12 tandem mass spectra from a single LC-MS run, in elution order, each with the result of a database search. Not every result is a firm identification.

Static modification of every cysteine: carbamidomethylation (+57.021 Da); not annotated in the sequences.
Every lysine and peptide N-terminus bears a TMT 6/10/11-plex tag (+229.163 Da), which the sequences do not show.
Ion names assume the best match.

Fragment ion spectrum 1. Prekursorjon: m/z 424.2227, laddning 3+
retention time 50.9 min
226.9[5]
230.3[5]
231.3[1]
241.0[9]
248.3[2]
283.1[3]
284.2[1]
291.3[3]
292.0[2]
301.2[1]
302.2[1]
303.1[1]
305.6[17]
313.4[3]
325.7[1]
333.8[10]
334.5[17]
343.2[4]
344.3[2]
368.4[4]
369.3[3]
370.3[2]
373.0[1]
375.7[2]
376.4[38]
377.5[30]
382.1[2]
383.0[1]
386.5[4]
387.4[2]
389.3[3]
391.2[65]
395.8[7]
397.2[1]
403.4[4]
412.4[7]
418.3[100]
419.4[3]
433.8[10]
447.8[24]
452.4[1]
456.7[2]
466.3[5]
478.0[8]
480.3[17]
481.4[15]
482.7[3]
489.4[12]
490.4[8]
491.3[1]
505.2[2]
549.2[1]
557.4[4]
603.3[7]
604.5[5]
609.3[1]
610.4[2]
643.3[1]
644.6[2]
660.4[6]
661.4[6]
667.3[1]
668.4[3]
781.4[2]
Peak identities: [(466.3, "y3 +YQR"), (603.3, "y4 +H"), (447.8, "y6^2 +QY"), (668.4, "b3 +FQY"), (403.4, "b4^2 +H"), (418.3, "precursor-H2O^3")]
Candidate sequences:
1) FQYHYQR (65%)

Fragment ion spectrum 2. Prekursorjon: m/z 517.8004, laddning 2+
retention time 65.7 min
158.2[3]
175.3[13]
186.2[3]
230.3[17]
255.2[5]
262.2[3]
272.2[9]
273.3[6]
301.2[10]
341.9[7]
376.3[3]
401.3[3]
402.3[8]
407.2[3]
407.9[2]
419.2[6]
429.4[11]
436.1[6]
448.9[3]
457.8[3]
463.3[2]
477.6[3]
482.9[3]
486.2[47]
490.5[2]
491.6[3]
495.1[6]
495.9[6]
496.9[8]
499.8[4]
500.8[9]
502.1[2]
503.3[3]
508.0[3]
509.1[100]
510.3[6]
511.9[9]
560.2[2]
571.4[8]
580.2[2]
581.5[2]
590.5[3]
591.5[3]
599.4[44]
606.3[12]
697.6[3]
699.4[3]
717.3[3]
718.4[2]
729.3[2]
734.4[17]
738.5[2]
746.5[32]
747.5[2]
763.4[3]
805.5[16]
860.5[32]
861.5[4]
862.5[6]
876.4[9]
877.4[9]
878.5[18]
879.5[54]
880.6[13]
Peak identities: [(175.3, "y1 +R"), (606.3, "y5"), (734.4, "y6 +Q"), (301.2, "b1 +A"), (429.4, "b2 +Q"), (486.2, "b3 +G"), (599.4, "b4 +L"), (746.5, "b5 +F"), (860.5, "b6 +N"), (158.2, "y1-NH3"), (272.2, "y2-NH3"), (419.2, "y3-NH3"), (401.3, "a2"), (571.4, "a4"), (509.1, "precursor-H2O^2"), (747.5, "b5+i"), (861.5, "b6+i")]
Candidate sequences:
1) AQGLFNR (85%)
Mods: only the fixed ones
Chemical formula: C43[13C]4H76N13[15N]O12
Bond coverage: 6 of 6
Protein match: GYF domain-containing protein (PAPYR_3876, A0ABQ8ULS8)
Organism: Paratrimastix pyriformis

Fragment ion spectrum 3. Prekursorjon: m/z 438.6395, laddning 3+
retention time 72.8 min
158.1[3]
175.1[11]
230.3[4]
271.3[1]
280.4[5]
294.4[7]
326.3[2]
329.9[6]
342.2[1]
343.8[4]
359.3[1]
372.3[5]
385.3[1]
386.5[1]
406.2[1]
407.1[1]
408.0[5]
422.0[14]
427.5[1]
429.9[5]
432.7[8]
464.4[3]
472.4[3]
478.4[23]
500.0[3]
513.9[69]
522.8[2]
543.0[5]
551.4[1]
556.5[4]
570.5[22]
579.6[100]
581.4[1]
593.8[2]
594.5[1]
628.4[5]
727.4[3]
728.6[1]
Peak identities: [(175.1, "y1 +R"), (422.0, "y5^2"), (464.4, "b4^2"), (513.9, "b5^2 +V"), (158.1, "y1-NH3"), (570.5, "b6^2 or b3"), (432.7, "precursor-H2O^3")]
Candidate sequences:
1) LQVKVLR (80%)

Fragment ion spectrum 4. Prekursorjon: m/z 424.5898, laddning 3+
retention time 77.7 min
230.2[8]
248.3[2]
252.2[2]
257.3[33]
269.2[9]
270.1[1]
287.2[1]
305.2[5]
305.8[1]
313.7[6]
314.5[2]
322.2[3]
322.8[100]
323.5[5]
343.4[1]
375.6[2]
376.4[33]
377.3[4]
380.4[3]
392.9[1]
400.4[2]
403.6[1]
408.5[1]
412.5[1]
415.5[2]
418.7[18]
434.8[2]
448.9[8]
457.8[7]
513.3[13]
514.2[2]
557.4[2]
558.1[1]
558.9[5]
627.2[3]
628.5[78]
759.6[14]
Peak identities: [(376.4, "y1 +K"), (257.3, "y2^2 +H"), (628.5, "y3 +D"), (377.3, "b1 +F"), (322.8, "b4^2 +GPL"), (759.6, "b5 +D"), (380.4, "b5^2"), (513.3, "y2 or b3-H2O"), (418.7, "precursor-H2O^3")]
Candidate sequences:
1) FGPLDHK (40%)

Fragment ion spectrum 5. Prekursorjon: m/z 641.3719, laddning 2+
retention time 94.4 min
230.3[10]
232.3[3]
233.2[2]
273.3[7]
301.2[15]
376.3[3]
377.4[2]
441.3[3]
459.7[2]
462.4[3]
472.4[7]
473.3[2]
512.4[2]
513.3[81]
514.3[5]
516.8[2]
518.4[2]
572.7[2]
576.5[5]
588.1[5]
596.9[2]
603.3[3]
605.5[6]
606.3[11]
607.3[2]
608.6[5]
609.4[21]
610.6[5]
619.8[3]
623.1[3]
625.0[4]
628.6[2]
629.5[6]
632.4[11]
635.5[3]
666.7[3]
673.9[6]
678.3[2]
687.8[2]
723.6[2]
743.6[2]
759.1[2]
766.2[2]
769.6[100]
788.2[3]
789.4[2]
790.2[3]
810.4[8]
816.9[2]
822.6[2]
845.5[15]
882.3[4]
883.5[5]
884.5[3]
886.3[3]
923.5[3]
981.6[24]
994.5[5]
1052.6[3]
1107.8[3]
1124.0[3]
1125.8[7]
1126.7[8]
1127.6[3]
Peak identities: [(472.4, "y4"), (769.6, "y7 +PAE"), (981.6, "y9 +PD"), (301.2, "b1 +A"), (513.3, "b3 +PD"), (810.4, "b6 +PAE"), (923.5, "b7 +L"), (994.5, "b8 +A"), (1107.8, "b9 +L"), (273.3, "a1"), (632.4, "precursor-H2O^2"), (473.3, "y4+i"), (514.3, "b3+i")]
Candidate sequences:
1) APDPAELALR (98%)
Mods: only the fixed ones
Chemical formula: C54[13C]4H97N14[15N]O17
Bond coverage: 6 of 9

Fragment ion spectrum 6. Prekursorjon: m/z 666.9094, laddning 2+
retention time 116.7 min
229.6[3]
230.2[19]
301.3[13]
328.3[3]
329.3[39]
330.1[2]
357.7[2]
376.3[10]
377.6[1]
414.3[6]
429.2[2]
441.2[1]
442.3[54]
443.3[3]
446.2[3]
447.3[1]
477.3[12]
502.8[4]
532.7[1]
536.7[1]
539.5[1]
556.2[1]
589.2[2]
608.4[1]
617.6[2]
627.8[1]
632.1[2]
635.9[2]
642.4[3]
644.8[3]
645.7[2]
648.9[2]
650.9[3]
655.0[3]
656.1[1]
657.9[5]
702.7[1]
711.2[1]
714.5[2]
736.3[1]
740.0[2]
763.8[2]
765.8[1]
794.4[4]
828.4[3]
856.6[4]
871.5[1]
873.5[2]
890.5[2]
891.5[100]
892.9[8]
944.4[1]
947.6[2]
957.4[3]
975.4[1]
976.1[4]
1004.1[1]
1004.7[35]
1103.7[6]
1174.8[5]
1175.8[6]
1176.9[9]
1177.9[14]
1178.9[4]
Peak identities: [(376.3, "y1 +K"), (477.3, "y2 +T"), (794.4, "y4 +MW"), (891.5, "y5 +P"), (446.2, "y5^2"), (1004.7, "y6 +L"), (502.8, "y6^2"), (329.3, "b1 +V"), (442.3, "b2 +L"), (856.6, "b5 +PMW"), (957.4, "b6 +T"), (301.3, "a1"), (414.3, "a2"), (642.4, "a4"), (443.3, "b2+i")]
Candidate sequences:
1) VLPMWTK (65%)

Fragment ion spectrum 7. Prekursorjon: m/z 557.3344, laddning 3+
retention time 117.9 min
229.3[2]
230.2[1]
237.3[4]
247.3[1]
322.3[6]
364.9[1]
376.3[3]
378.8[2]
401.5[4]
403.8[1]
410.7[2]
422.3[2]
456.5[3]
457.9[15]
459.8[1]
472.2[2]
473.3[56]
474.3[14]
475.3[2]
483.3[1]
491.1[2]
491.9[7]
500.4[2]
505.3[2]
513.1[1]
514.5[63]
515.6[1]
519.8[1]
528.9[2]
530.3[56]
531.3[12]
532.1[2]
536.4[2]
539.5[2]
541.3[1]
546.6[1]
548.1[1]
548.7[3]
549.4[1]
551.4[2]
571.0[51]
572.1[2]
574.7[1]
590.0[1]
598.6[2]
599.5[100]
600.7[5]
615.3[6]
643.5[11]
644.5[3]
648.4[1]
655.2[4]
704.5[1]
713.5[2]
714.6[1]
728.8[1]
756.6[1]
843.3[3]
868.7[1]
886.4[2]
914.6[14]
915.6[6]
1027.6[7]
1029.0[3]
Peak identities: [(514.5, "y4"), (643.5, "y5 +E"), (322.3, "y5^2"), (599.5, "y10^2"), (473.3, "b3 +GEG"), (914.6, "b7"), (457.9, "b7^2"), (1027.6, "b8 +L"), (505.3, "b8-H2O^2"), (551.4, "precursor-H2O^3"), (474.3, "b3+i"), (515.6, "y4+i"), (644.5, "y5+i"), (915.6, "b7+i")]
Candidate sequences:
1) GEGALWALELLLR (35%)

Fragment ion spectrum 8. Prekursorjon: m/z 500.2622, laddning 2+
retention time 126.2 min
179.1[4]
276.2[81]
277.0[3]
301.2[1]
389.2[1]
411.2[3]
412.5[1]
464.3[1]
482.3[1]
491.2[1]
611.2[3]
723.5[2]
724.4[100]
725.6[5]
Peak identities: no assignments
Candidate sequences: unidentified

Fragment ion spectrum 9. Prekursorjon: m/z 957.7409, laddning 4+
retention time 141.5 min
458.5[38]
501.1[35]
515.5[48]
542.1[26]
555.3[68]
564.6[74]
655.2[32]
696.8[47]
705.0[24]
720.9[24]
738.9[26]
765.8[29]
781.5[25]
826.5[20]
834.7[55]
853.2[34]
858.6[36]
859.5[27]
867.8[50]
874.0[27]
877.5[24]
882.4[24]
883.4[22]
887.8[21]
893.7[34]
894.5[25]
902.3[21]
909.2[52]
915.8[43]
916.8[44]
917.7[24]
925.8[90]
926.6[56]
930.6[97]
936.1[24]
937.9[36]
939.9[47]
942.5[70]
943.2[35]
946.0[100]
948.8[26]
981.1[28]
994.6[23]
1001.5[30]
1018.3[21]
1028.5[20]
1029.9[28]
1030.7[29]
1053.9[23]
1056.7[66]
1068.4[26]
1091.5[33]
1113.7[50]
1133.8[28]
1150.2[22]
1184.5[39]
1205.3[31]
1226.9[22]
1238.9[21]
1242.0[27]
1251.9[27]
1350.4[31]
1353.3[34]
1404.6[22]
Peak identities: no assignments
Candidate sequences: unassigned

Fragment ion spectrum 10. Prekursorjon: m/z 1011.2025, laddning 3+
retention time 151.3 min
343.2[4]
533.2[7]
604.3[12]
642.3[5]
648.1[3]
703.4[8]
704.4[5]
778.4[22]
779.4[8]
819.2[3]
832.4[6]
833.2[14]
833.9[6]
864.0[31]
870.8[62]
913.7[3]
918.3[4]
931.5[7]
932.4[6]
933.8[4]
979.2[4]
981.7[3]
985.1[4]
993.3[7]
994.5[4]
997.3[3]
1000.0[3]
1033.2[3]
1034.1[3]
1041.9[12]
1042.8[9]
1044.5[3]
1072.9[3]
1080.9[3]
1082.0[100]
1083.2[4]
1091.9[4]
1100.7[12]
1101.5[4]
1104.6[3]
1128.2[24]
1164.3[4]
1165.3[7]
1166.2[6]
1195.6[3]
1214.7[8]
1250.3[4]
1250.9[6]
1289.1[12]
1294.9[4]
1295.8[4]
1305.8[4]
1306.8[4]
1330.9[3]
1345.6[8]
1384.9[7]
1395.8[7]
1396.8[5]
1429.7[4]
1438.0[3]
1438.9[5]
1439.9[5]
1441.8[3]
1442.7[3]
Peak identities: [(778.4, "y7"), (1395.8, "y12"), (833.2, "y14^2 +LR"), (1033.2, "y18^2"), (1082.0, "y19^2 +P"), (1195.6, "y21^2 +LD"), (1289.1, "y23^2 +GE"), (1345.6, "y24^2 +L"), (870.8, "b6"), (819.2, "b13^2"), (779.4, "y7+i"), (1396.8, "y12+i")]
Candidate sequences:
1) LLGELDPATVELRPYLEDSFGNPTR (85%)
Mods: only the fixed ones
Chemical formula: C133[13C]4H216N33[15N]O43
Bond coverage: 8 of 24

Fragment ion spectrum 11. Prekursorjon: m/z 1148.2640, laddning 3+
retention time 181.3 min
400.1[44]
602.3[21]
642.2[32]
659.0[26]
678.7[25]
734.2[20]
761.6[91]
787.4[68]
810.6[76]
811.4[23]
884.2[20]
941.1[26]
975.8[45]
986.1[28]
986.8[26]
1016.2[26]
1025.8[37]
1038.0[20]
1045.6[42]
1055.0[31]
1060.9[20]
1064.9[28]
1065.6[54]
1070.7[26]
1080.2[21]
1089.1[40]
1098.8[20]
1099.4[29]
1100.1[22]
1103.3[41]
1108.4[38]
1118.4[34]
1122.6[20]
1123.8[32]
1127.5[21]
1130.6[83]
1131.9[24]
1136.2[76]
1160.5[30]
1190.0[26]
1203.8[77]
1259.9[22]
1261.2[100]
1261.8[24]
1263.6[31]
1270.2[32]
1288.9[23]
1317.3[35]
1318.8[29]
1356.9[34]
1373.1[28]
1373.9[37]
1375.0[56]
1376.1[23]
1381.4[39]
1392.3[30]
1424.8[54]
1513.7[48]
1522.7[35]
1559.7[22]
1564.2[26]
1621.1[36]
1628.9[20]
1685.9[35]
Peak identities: no assignments
Candidate sequences: no peptide assigned

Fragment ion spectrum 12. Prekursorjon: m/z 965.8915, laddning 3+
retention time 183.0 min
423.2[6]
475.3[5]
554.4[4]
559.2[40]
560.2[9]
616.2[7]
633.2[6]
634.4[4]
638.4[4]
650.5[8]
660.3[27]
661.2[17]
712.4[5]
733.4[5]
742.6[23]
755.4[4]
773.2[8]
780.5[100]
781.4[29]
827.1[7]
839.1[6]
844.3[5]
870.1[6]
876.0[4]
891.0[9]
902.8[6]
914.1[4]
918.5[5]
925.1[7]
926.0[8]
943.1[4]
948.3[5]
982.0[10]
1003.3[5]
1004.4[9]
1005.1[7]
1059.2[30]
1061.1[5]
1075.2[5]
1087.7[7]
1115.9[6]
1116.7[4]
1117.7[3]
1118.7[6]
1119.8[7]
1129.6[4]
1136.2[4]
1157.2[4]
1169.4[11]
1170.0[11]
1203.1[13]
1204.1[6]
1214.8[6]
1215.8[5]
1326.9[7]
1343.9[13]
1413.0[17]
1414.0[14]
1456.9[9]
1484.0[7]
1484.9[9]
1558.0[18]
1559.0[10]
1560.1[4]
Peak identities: no assignments
Candidate sequences: not identified

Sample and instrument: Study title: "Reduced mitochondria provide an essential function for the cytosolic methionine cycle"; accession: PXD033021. Sample origin: Paratrimastix pyriformis. Sample details: material: cells; tmt channels: differential centrifugation subcellular fractions (LOPIT). Digestion: trypsin. The peptide ions were fragmented by CID; the mass spectrometer was Orbitrap Fusion. Expect fragment mass errors of up to 0.5 m/z.